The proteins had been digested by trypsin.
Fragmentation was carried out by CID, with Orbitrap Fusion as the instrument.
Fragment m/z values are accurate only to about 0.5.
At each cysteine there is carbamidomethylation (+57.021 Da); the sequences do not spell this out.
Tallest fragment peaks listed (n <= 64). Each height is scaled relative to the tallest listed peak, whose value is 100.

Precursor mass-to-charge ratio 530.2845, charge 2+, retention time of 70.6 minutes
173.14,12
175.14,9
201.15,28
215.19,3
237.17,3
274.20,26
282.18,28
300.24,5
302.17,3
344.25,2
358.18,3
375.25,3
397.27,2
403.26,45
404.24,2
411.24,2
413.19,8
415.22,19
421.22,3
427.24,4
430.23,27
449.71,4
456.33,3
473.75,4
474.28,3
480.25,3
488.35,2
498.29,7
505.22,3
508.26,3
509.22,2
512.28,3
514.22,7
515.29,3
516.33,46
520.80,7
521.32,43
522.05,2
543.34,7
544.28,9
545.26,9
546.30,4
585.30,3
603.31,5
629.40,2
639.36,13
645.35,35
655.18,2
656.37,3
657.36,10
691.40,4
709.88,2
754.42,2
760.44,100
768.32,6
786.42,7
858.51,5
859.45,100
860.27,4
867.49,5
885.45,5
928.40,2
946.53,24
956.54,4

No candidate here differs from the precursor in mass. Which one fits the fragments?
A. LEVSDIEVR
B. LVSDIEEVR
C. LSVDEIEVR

Final answer: C, LSVDEIEVR. b and y ions matched to peaks: 10 for A, 12 for B and 17 for C.

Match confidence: 99%
Ions assigned: 173.14 = a2, 175.14 = y1, 201.15 = b2, 274.20 = y2, 282.18 = b3-H2O, 300.24 = b3, 397.27 = b4-H2O, 403.26 = y3, 404.24 = y3 isotope, 415.22 = b4, 430.23 = y7^2+, 473.75 = y8^2+, 498.29 = y4-H2O, 516.33 = y4, 521.32 = p-H2O^2+, 544.28 = b5, 629.40 = a6, 639.36 = b6-H2O, 645.35 = y5, 657.36 = b6, 760.44 = y6, 768.32 = b7-H2O, 786.42 = b7, 859.45 = y7, 860.27 = y7 isotope, 867.49 = b8-H2O, 885.45 = b8, 928.40 = y8-H2O, 946.53 = y8